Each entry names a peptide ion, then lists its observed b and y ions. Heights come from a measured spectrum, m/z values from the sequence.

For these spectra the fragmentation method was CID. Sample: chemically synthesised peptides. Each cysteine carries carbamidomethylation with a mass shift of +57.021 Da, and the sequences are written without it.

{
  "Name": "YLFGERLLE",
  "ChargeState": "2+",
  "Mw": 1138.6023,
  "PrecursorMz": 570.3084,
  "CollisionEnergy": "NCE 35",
  "peakList": {"261.1445": [7.3, "y2"],"277.1547": [32.4, "b2"],"330.1898": [0.1, "y5²⁺"],"358.7005": [0.5, "y6²⁺"],"374.2286": [1.3, "y3"],"383.6978": [0.4, "b6²⁺"],"424.2231": [8.3, "b3"],"432.2347": [21.3, "y7²⁺"],"440.2398": [5.5, "b7²⁺"],"481.2445": [1.9, "b4"],"488.7767": [2.0, "y8²⁺"],"496.7818": [31.8, "b8²⁺"],"530.3297": [6.2, "y4"],"610.2871": [1.6, "b5"],"659.3723": [4.8, "y5"],"716.3937": [32.1, "y6"],"766.3882": [3.7, "b6"],"863.4622": [100.0, "y7"],"879.4723": [13.1, "b7"],"976.5462": [1.5, "y8"],"992.5564": [23.3, "b8"]}
}

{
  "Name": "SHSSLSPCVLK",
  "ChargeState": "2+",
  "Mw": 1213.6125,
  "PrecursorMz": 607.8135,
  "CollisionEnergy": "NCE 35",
  "peakList": {"225.0982": [39.1, "b2"],"256.6268": [0.4, "b5²⁺"],"260.1969": [3.1, "y2"],"300.1428": [0.4, "b6²⁺"],"312.1302": [9.0, "b3"],"352.1940": [0.5, "y6²⁺"],"359.2653": [1.3, "y3"],"399.1623": [3.5, "b4"],"428.6845": [0.5, "b8²⁺"],"452.2520": [0.1, "y8²⁺"],"478.2187": [2.2, "b9²⁺"],"512.2463": [12.7, "b5"],"519.2960": [1.4, "y4"],"534.7607": [1.2, "b10²⁺"],"564.2975": [10.6, "y10²⁺"],"616.3487": [14.8, "y5"],"696.3311": [0.6, "b7"],"703.3807": [34.4, "y6"],"816.4648": [13.3, "y7"],"856.3618": [1.8, "b8"],"903.4968": [52.2, "y8"],"955.4302": [7.4, "b9"],"990.5289": [100.0, "y9"],"1068.5143": [7.8, "b10"],"1127.5878": [0.1, "y10"]}
}

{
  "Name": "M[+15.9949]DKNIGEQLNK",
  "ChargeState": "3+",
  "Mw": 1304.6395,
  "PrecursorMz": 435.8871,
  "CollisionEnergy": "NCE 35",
  "peakList": {"131.0815": [0.3, "y2²⁺"],"147.1128": [6.6, "y1"],"196.0859": [0.3, "b3²⁺"],"251.6528": [9.1, "y4²⁺"],"253.1074": [1.5, "b4²⁺"],"261.1557": [25.2, "y2"],"263.0696": [4.6, "b2"],"309.6494": [16.1, "b5²⁺"],"316.1741": [8.2, "y5²⁺"],"338.1602": [28.6, "b6²⁺"],"344.6848": [20.7, "y6²⁺"],"374.2398": [42.1, "y3"],"391.1646": [6.5, "b3"],"401.2269": [18.2, "y7²⁺"],"402.6815": [100.0, "b7²⁺"],"458.2484": [11.2, "y8²⁺"],"466.7108": [33.4, "b8²⁺"],"502.2984": [70.5, "y4"],"505.2075": [36.0, "b4"],"522.2958": [21.4, "y9²⁺"],"523.2527": [18.3, "b9²⁺"],"579.8093": [32.7, "y10²⁺"],"580.2742": [32.7, "b10²⁺"],"618.2916": [33.9, "b5"],"631.3409": [63.8, "y5"],"675.3130": [13.4, "b6"],"688.3624": [77.5, "y6"],"801.4465": [0.6, "y7"],"804.3557": [10.3, "b7"],"915.4894": [0.8, "y8"],"932.4142": [4.1, "b8"],"1043.5844": [0.1, "y9"],"1045.4983": [0.3, "b9"]}
}

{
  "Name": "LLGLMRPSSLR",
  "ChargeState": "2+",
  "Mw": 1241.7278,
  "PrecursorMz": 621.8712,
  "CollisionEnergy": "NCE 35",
  "peakList": {"175.1190": [2.8, "y1"],"227.1754": [12.3, "b2"],"280.1635": [0.7, "y5²⁺"],"284.1969": [25.8, "b3"],"288.2030": [5.5, "y2"],"358.2141": [6.4, "y6²⁺"],"375.2350": [4.2, "y3"],"391.2413": [1.2, "b7²⁺"],"397.2809": [6.8, "b4"],"462.2671": [4.7, "y4"],"478.2733": [4.5, "b9²⁺"],"480.2764": [6.4, "y8²⁺"],"508.7871": [16.2, "y9²⁺"],"528.3214": [4.4, "b5"],"559.3198": [100.0, "y5"],"565.3292": [17.9, "y10²⁺"],"684.4225": [34.6, "b6"],"715.4210": [9.3, "y6"],"781.4753": [1.4, "b7"],"846.4614": [4.1, "y7"],"868.5073": [3.5, "b8"],"955.5394": [15.6, "b9"],"959.5455": [1.3, "y8"],"1016.5670": [3.6, "y9"],"1068.6234": [55.3, "b10"],"1129.6510": [0.3, "y10"]}
}

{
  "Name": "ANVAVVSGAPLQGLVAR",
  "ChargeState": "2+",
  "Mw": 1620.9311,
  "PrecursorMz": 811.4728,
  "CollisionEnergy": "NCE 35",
  "peakList": {"246.1561": [2.3, "y2"],"285.1557": [2.8, "b3"],"345.2245": [4.3, "y3"],"356.1928": [3.4, "b4"],"427.2664": [2.2, "y8²⁺"],"455.2613": [12.5, "b5"],"458.3085": [1.1, "y4"],"462.7849": [0.3, "y9²⁺"],"491.2956": [0.2, "y10²⁺"],"515.3300": [10.4, "y5"],"554.3297": [13.3, "b6"],"584.3458": [0.8, "y12²⁺"],"633.8801": [0.4, "y13²⁺"],"641.3617": [14.4, "b7"],"643.3886": [4.5, "y6"],"669.3986": [1.9, "y14²⁺"],"698.3832": [8.5, "b8"],"718.9328": [1.7, "y15²⁺"],"756.4727": [1.5, "y7"],"769.4203": [50.8, "b9"],"853.5254": [100.0, "y8"],"866.4730": [0.7, "b10"],"924.5625": [22.3, "y9"],"979.5571": [2.9, "b11"],"981.5840": [53.3, "y10"],"1068.6160": [49.9, "y11"],"1107.6157": [6.1, "b12"],"1164.6372": [1.0, "b13"],"1167.6844": [34.5, "y12"],"1266.7528": [6.0, "y13"],"1277.7212": [5.0, "b14"],"1337.7899": [1.1, "y14"],"1376.7897": [6.4, "b15"],"1436.8584": [0.1, "y15"],"1447.8268": [3.5, "b16"]}
}

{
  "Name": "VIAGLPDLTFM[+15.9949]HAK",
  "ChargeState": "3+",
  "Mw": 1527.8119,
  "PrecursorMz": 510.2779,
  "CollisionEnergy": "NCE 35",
  "peakList": {"147.1128": [0.1, "y1"],"178.1080": [0.1, "y3²⁺"],"213.1598": [10.9, "b2"],"218.1499": [0.1, "y2"],"251.6257": [0.1, "y4²⁺"],"284.1969": [1.5, "b3"],"325.1600": [0.1, "y5²⁺"],"341.2183": [0.3, "b4"],"355.2088": [0.3, "y3"],"375.6838": [0.5, "y6²⁺"],"432.2258": [1.6, "y7²⁺"],"454.3024": [1.1, "b5"],"489.7393": [0.8, "y8²⁺"],"502.2442": [1.6, "y4"],"538.2657": [4.4, "y9²⁺"],"551.3552": [0.2, "b6"],"594.8077": [1.2, "y10²⁺"],"623.3184": [6.7, "y11²⁺"],"656.3419": [0.5, "b12²⁺"],"658.8370": [100.0, "y12²⁺"],"666.3821": [1.1, "b7"],"691.8605": [1.7, "b13²⁺"],"715.3790": [5.9, "y13²⁺"],"750.3604": [0.3, "y6"],"779.4662": [0.3, "b8"],"863.4444": [0.2, "y7"],"978.4713": [0.1, "y8"],"1027.5823": [0.1, "b10"],"1075.5240": [0.2, "y9"],"1188.6082": [0.1, "y10"],"1245.6296": [0.1, "y11"]}
}

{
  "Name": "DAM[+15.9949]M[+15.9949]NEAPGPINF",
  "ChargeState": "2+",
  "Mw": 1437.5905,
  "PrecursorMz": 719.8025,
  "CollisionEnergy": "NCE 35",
  "peakList": {"280.1292": [3.7, "y2"],"334.1067": [1.0, "b3"],"393.2133": [0.5, "y3"],"481.1421": [2.9, "b4"],"490.2660": [4.3, "y4"],"547.2875": [8.2, "y5"],"595.1851": [2.4, "b5"],"644.3402": [100.0, "y6"],"715.3774": [0.1, "y7"],"724.2277": [2.1, "b6"],"795.2648": [63.6, "b7"],"844.4199": [1.4, "y8"],"892.3175": [1.2, "b8"],"949.3390": [2.4, "b9"],"958.4629": [1.7, "y9"],"1046.3917": [0.1, "b10"],"1105.4983": [0.7, "y10"],"1159.4758": [7.8, "b11"],"1252.5337": [0.1, "y11"],"1273.5188": [0.2, "b12"]}
}

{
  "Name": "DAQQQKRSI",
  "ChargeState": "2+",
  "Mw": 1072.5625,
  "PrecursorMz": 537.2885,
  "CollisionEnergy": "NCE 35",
  "peakList": {"187.0713": [2.5, "b2"],"219.1339": [0.9, "y2"],"252.1686": [0.2, "y4²⁺"],"315.1299": [4.3, "b3"],"316.1979": [1.0, "y5²⁺"],"350.1747": [0.1, "b6²⁺"],"375.2350": [15.1, "y3"],"380.2272": [1.2, "y6²⁺"],"428.2252": [10.2, "b7²⁺"],"443.1885": [2.6, "b4"],"444.2565": [8.4, "y7²⁺"],"471.7412": [10.6, "b8²⁺"],"479.7751": [100.0, "y8²⁺"],"503.3300": [14.5, "y4"],"571.2471": [2.6, "b5"],"631.3886": [8.6, "y5"],"699.3420": [0.8, "b6"],"759.4471": [10.6, "y6"],"855.4431": [0.4, "b7"],"887.5057": [0.8, "y7"]}
}

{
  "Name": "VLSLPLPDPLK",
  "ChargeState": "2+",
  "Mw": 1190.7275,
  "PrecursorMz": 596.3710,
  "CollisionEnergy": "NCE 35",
  "peakList": {"213.1598": [7.0, "b2"],"260.1969": [0.4, "y2"],"285.1683": [0.1, "y5²⁺"],"300.1918": [8.0, "b3"],"341.7103": [0.1, "y6²⁺"],"357.2496": [6.5, "y3"],"390.2367": [5.6, "y7²⁺"],"413.2758": [11.7, "b4"],"446.7787": [1.5, "y8²⁺"],"472.2766": [0.4, "y4"],"490.2948": [1.0, "y9²⁺"],"510.3286": [1.1, "b5"],"546.8368": [1.5, "y10²⁺"],"569.3293": [10.1, "y5"],"623.4127": [4.1, "b6"],"682.4134": [1.9, "y6"],"720.4655": [0.2, "b7"],"779.4662": [100.0, "y7"],"835.4924": [6.9, "b8"],"892.5502": [3.6, "y8"],"932.5452": [0.3, "b9"],"979.5823": [22.8, "y9"],"1045.6292": [2.4, "b10"],"1092.6664": [0.2, "y10"]}
}